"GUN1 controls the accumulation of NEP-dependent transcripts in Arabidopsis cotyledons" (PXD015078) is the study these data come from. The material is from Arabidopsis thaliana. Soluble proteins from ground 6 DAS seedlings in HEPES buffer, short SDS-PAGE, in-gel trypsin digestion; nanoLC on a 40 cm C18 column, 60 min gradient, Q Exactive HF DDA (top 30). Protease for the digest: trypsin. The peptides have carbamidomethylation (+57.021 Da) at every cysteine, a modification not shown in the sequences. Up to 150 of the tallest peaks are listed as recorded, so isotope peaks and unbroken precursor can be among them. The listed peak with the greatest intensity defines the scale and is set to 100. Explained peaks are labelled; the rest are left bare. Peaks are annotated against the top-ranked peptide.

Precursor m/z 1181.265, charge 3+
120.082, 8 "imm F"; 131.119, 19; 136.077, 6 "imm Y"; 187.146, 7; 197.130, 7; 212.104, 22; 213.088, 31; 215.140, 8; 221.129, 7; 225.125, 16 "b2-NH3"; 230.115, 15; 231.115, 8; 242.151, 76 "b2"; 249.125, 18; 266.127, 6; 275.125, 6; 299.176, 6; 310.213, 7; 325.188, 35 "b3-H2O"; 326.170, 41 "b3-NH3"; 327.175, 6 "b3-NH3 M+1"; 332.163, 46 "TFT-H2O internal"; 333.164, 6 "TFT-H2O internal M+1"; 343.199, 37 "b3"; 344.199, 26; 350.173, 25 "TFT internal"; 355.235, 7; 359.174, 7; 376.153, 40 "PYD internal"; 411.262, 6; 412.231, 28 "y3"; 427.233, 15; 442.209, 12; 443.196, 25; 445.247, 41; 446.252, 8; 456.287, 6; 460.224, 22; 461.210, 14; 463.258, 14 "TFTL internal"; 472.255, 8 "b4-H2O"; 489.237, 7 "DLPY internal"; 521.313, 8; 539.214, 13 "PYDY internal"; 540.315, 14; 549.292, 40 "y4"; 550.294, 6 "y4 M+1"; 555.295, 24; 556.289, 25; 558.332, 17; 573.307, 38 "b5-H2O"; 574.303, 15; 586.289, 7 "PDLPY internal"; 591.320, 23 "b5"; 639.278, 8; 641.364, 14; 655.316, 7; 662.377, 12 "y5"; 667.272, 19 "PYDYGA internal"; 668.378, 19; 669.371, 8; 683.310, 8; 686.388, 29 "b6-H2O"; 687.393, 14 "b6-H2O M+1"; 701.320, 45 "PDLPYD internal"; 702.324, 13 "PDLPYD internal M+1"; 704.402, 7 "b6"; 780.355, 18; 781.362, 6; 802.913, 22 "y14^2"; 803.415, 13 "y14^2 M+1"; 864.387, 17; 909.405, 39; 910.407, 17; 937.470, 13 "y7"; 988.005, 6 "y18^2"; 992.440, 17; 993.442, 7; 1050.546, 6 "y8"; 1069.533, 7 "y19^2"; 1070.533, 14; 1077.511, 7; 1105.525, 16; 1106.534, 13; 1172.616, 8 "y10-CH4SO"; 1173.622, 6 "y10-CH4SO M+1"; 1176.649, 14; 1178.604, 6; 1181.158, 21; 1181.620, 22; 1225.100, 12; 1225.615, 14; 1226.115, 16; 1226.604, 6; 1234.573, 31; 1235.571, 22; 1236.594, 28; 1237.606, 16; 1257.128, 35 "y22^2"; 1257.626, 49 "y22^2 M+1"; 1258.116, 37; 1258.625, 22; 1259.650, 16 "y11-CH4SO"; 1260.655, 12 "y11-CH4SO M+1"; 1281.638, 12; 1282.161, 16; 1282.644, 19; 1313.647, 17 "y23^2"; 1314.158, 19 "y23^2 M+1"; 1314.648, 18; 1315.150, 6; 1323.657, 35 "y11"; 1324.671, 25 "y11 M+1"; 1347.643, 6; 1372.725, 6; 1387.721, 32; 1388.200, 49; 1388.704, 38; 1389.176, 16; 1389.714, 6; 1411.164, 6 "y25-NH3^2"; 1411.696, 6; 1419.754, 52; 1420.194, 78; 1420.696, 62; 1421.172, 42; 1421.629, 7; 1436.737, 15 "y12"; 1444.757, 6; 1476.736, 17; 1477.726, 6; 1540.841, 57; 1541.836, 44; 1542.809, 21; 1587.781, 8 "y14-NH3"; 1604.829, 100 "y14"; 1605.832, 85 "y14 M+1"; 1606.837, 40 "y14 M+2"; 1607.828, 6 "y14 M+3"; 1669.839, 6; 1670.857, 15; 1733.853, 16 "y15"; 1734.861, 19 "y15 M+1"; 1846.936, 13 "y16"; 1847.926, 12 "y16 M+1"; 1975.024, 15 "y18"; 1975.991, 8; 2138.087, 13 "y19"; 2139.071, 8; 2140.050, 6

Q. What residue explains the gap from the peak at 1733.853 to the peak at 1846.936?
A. The peaks are 113.083 apart, matching leucine or isoleucine (L/I) with residue mass 113.084.

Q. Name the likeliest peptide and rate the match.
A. IQTFTLPDLPYDYGALEPAISGEIM(ox)QIHHQK 99%

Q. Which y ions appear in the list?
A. y3, y4, y5, y7, y8, y11, y12, y14, y15, y16, y18, y19, y22 and y23.

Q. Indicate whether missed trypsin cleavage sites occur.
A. Zero.

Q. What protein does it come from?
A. Superoxide dismutase [Mn] 1, mitochondrial (MSD1, O81235), residues 28 to 58; it is shared, with other genes numbering 3.

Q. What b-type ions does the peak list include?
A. b2, b3, b5 and b6.